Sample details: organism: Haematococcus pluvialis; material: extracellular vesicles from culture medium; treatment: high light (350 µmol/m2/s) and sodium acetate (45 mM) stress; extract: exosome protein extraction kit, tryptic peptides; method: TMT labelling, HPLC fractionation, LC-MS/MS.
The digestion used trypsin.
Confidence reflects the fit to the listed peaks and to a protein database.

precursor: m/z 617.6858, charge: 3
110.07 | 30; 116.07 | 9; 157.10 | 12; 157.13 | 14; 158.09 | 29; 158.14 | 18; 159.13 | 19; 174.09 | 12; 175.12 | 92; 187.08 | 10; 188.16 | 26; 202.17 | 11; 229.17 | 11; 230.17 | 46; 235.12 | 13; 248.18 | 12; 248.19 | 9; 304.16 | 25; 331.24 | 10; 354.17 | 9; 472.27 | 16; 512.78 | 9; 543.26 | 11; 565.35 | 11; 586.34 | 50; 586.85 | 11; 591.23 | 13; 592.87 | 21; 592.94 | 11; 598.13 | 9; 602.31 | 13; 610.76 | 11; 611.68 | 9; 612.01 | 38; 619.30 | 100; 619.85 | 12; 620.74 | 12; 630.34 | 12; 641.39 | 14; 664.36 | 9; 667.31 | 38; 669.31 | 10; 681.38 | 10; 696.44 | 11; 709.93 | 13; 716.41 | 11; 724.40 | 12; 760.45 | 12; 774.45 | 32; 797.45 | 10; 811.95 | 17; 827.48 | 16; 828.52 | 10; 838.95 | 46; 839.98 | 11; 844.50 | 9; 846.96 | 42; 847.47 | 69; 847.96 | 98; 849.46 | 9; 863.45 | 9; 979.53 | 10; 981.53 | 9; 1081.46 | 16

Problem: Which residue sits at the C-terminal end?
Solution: Arginine, i.e. R.

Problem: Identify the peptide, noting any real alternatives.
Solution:
- [+229.1629]-NQELLK[+229.1629]PHEER (confidence 99%)

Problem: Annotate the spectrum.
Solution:
imm. H: 110.07
y1-NH3: 158.09
y1: 175.12
tag ion: 230.17
y2: 304.16
b2: 472.27
b6++: 592.87
precursor-H2O+++: 611.68
precursor-NH3+++: 612.01
b7++: 641.39
y5: 667.31
y9-H2O++: 681.38
b8++: 709.93
b9++: 774.45
b5: 827.48